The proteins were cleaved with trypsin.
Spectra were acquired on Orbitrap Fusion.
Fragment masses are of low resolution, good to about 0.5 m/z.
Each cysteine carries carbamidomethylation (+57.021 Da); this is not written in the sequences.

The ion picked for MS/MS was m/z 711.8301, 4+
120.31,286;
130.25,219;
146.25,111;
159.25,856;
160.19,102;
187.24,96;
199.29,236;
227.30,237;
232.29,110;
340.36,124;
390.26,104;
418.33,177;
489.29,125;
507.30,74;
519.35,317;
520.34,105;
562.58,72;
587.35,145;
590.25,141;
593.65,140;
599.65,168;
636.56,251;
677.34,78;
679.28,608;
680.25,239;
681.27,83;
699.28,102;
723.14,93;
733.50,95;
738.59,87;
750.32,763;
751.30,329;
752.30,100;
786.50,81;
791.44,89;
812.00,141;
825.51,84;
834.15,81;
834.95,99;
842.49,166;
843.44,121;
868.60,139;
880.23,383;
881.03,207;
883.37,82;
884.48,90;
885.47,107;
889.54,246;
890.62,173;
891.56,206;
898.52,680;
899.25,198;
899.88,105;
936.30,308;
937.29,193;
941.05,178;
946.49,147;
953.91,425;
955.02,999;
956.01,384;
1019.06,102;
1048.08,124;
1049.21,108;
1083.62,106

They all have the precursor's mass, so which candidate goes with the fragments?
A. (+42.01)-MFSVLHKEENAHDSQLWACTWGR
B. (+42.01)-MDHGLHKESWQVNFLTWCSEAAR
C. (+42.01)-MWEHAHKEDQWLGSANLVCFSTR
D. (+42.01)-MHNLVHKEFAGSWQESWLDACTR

Result: A, (+42.01)-MFSVLHKEENAHDSQLWACTWGR.

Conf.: confident
Assigned peaks: 159.25 = imm. W | 232.29 = y(2)+ | 340.36 = y(5)++ | 418.33 = y(3)+ | 489.29 = b(4)-H2O+ or b(12)+++ | 507.30 = b(4)+ | 519.35 = y(4)+ | 520.34 = y(4)+ isotope | 679.28 = y(5)+ | 680.25 = y(5)+ isotope | 699.28 = b(17)+++ | 733.50 = b(12)++ | 750.32 = y(6)+ | 751.30 = y(6)+ isotope | 825.51 = b(14)-H2O++ | 885.47 = b(7)+ | 889.54 = b(15)-H2O++ | 898.52 = b(15)++ | 936.30 = y(7)+ | 937.29 = y(7)+ isotope | 955.02 = b(16)++ | 1048.08 = b(17)++ | 1083.62 = b(18)++